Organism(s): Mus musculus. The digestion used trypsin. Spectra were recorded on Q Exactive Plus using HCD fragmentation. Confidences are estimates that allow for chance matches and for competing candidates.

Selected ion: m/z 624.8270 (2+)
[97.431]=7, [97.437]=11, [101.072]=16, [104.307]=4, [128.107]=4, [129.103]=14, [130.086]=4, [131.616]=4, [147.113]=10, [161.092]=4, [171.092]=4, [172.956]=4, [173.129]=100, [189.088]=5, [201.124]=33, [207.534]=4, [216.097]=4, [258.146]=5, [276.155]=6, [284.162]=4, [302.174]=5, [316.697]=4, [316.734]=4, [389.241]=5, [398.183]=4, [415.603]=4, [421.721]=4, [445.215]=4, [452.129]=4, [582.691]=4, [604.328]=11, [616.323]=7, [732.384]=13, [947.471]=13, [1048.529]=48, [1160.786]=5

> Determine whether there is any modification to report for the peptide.
No.

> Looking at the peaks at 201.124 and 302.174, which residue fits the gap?
Observed 101.050, residue mass 101.048, matched to threonine (T).

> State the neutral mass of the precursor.
The m/z less the proton mass (1.00728), all multiplied by 2, is 1247.639 Da.

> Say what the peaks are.
imm. Q (101.07), y1-H2O (129.10), y1-NH3 (130.09), y1 (147.11), TS-CO internal (161.09), a2 (173.13), TS internal (189.09), b2 (201.12), SQ internal (216.10), y2-H2O (258.15), y2 (276.16), b3-H2O (284.16), b3 (302.17), y3 (389.24), y7-H2O²⁺ (421.72), y5 (604.33), precursor-NH3²⁺ (616.32), y6 (732.38), y8 (947.47), y9 (1048.53)

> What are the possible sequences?
1) TVTSQQSQIEK (secure, 99%)